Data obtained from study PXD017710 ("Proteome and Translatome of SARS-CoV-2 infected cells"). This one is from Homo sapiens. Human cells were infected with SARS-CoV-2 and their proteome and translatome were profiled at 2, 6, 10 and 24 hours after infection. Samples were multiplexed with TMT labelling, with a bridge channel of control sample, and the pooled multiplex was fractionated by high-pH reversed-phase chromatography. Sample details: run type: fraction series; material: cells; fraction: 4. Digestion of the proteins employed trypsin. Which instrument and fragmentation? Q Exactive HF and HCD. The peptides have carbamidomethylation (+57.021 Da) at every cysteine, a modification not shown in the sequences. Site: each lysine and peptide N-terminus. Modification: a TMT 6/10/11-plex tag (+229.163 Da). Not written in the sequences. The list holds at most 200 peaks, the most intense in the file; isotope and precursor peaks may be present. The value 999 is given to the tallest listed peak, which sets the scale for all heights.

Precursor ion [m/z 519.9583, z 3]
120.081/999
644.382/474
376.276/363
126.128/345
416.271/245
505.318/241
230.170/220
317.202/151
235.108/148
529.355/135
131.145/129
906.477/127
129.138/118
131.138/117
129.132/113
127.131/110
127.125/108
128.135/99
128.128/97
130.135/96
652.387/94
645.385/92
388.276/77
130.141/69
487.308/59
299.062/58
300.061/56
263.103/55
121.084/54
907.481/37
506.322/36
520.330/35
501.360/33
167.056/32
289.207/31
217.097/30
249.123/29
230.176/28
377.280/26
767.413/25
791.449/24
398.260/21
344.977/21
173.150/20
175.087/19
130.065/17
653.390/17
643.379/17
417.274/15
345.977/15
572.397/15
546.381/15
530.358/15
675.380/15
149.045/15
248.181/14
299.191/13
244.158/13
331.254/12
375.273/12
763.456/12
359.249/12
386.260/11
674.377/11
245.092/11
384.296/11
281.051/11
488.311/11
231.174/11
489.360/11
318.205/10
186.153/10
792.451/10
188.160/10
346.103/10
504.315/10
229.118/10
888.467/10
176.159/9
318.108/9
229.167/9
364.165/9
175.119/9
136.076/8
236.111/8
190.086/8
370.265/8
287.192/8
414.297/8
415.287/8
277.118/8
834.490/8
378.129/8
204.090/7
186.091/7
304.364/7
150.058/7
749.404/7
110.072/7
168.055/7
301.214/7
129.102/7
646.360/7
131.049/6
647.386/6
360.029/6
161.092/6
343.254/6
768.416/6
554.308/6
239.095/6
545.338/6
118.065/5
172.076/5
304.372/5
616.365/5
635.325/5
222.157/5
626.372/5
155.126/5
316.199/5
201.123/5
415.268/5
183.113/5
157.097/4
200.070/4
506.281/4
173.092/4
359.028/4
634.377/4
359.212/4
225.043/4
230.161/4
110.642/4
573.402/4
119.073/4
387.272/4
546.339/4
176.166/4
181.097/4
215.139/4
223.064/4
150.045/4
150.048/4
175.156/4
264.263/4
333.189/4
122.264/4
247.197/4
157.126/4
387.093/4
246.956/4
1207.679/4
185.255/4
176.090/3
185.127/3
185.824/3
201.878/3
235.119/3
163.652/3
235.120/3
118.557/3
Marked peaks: F immonium 120.081, F immonium iso1 121.084, reporter ion 126.128, reporter ion 127.125, reporter ion 127.131, reporter ion 128.128, reporter ion 128.135, reporter ion 129.132, reporter ion 129.138, reporter ion 130.135, reporter ion 130.141, reporter ion 131.138, reporter ion 131.145, internal LD-CO 201.123, internal LD 229.118, cleaved tag 230.170, cleaved tag iso1 231.174, internal DF-CO 235.108, internal DF-CO iso1 236.111, y2-H2O++ 244.158, internal FE-CO 249.123, internal DF 263.103, internal FE 277.118, a1 289.207, b1 317.202, b1 iso1 318.205, y1-NH3 359.249, y1 376.276, y1 iso1 377.280, internal DFD 378.129, a2 388.276, b2-H2O 398.260, b2 416.271, b2 iso1 417.274, y2-H2O 487.308, y2-H2O iso1 488.311, a3 501.360, y2 505.318, y2 iso1 506.322, b3 529.355, b3 iso1 530.358, b4-H2O 626.372, y3-H2O 634.377, b4 644.382, b4 iso1 645.385, y3 652.387, y3 iso1 653.390, y4-H2O 749.404, a5 763.456, y4 767.413, y4 iso1 768.416, b5 791.449, b5 iso1 792.451, b6-H2O 888.467, b6 906.477, b6 iso1 907.481
Matches:
1. SVLDFDFEK (99%)
Modified residues: only the fixed ones; Elemental formula: C67[13C]8H114N12[15N]2O21; Calculated monoisotopic mass: 1556.8492 Da; Error: +2.5 ppm; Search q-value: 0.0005; Observed mass: 1556.853 Da; Order not fixed by the main ion series: none